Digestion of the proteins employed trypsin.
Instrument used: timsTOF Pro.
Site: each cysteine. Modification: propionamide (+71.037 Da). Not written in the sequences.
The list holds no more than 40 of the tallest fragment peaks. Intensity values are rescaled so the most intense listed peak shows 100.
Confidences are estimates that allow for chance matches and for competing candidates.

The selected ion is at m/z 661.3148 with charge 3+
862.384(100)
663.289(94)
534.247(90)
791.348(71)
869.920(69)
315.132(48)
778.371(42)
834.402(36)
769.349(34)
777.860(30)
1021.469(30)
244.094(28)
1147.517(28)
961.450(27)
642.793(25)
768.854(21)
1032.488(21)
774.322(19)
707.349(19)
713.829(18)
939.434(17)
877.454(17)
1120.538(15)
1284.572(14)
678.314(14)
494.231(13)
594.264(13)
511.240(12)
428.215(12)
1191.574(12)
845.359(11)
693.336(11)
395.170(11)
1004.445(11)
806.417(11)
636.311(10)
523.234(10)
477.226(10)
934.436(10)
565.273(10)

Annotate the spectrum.
y3 +QCR = 477.226, y4 +G = 534.247, y5 +E = 663.289, y6 +Q = 791.348, y7 +A = 862.384, y8 +V = 961.450, y9 +A = 1032.488, y10 +D = 1147.517, y11 +H = 1284.572, y11^2 = 642.793, y12^2 +A = 678.314, y13^2 +A = 713.829, y14^2 +Q = 777.860, y15^2 +I = 834.402, y16^2 +A = 869.920, y17^2 +E = 934.436, b2 +NE = 244.094, b3 +A = 315.132, b4 +I = 428.215, b10 = 1021.469, b10^2 = 511.240, b11 +V = 1120.538, b12 +A = 1191.574, y6-17 = 774.322, y7-17 = 845.359, y14-18^2 = 768.854, y14-17^2 = 769.349, b10-17 = 1004.445, internal-AAHD = 395.170

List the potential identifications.
NEAIQAAHDAVAQEGQCR, 99%

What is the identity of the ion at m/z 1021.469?
The peak at m/z 1021.469 comes from b10, that is, the first 10 residues (NEAIQAAHDA), charge 1+.

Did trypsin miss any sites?
Zero missed sites.

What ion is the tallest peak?
For m/z 862.384, the assignment is y7: the last 7 residues (AQEGQCR), charge 1+.

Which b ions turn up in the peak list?
b2, b3, b4, b10, b11 and b12.